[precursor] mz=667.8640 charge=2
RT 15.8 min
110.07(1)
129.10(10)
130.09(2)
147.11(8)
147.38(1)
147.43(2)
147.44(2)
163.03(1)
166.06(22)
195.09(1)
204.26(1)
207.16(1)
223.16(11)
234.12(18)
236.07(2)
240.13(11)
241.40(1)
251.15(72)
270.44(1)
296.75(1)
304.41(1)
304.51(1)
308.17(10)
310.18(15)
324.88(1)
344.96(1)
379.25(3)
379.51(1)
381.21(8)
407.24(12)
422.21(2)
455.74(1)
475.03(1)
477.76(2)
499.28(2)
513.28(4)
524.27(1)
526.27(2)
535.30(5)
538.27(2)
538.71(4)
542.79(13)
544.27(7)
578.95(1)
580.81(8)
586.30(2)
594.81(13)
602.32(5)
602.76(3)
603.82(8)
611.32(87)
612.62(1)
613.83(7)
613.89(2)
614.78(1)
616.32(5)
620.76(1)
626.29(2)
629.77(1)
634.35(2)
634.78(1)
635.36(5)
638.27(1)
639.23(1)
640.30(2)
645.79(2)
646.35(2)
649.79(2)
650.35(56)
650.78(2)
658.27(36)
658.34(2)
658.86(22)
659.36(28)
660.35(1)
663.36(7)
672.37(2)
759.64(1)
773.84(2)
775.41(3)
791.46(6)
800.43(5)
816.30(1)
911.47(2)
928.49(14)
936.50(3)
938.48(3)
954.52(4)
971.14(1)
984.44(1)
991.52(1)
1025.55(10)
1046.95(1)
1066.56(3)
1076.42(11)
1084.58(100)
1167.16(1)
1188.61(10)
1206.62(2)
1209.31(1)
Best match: IHGVQQKYAYK
Certainty: 99%
Other possibilities: none
Chemical formula: C62H95N17O16
Theoretical neutral mass: 1333.7143 Da
Precursor error: -0.6 ppm
Bonds covered: 10 of 10
Precursor neutral mass: 1333.713 Da
Order taken from the database: none
Ions assigned: 1084.58 [y(9)], 611.32 [y(10)²⁺], 251.15 [b(2)], 659.36 [precursor-NH3²⁺], 658.86 [precursor-H2O²⁺], 310.18 [y(2)], 928.49 [y(7)], 594.81 [b(10)²⁺], 542.79 [y(9)²⁺], 407.24 [b(4)], 223.16 [a(2)], 1188.61 [b(10)], 1025.55 [b(9)], 308.17 [b(3)], 129.10 [y(1)-H2O], 147.11 [y(1)], 381.21 [y(3)], 663.36 [b(6)], 544.27 [y(4)], 791.46 [b(7)], 535.30 [b(5)], 800.43 [y(6)], 954.52 [b(8)], 513.28 [b(9)²⁺], 379.25 [a(4)], 936.50 [b(8)-H2O], 526.27 [y(4)-H2O], 911.47 [y(7)-NH3], 672.37 [y(5)], 130.09 [y(1)-NH3], 422.21 [int. HGVQ], 477.76 [b(8)²⁺], 586.30 [b(10)-NH3²⁺], 110.07 [imm H], 195.09 [int. HG]

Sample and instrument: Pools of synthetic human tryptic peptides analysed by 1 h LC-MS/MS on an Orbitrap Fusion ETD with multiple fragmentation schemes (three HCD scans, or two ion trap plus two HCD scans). The sample: run type: standard. Ions fragmented via HCD. The sample consists of synthetic peptides.